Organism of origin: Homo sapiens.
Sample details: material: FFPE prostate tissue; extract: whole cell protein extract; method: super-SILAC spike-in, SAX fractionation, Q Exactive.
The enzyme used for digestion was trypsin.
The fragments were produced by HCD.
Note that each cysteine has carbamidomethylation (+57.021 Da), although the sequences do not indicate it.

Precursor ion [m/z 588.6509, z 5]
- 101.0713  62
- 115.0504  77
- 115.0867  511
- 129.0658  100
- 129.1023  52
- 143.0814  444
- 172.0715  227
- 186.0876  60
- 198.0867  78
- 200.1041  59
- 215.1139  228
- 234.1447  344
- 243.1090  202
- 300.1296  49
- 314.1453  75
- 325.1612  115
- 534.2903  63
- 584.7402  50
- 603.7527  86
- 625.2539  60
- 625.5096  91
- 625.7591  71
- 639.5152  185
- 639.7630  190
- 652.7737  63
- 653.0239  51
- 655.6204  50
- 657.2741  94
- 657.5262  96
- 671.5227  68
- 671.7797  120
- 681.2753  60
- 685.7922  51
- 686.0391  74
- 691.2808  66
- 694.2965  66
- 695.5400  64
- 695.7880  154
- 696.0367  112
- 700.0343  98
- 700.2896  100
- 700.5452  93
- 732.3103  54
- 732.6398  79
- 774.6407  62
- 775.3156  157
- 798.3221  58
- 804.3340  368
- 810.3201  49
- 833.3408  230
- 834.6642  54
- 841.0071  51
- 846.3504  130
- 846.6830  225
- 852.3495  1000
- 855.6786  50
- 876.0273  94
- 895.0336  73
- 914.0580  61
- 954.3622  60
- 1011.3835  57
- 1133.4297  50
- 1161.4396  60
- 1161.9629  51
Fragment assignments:
y2 +SK	234.14
y5 +KGD	534.29
y6(2+) +D	325.16
y17(3+)	655.62
y19(3+) +DD	732.31
y20(3+) +E	775.32
y21(3+) +S	804.33
y22(3+) +S	833.34
y23(3+) +G	852.35
y24(3+) +A	876.03
y25(3+) +G	895.03
b2 +AA	143.08
b3 +G	200.10
b5 +GG	314.15
y1-18	129.10
b16-18(2+)	700.29
a2	115.09
GG internal	115.05
AG internal	129.07
GGG internal	172.07
AGG internal	186.09
AGGG internal	243.11
Imm-Q	101.07
y19(3+) 13C	732.64
Peptide candidates:
1. AAGGGAGSSEDDAQSRRDEQDDDDKGDSK: 90%
Mods: none; Elemental formula: C110H175N39O56; Precursor mass error: +4.6 ppm; Matched intensity: 57%; Source protein: Golgi phosphoprotein 3 (GOLPH3, Q9H4A6); Position in protein: 28-56; Protein's organism: Homo sapiens; Precursor neutral mass: 2938.218 Da; Order not fixed by the main ion series: A13-D23, K25-D27, S28-K29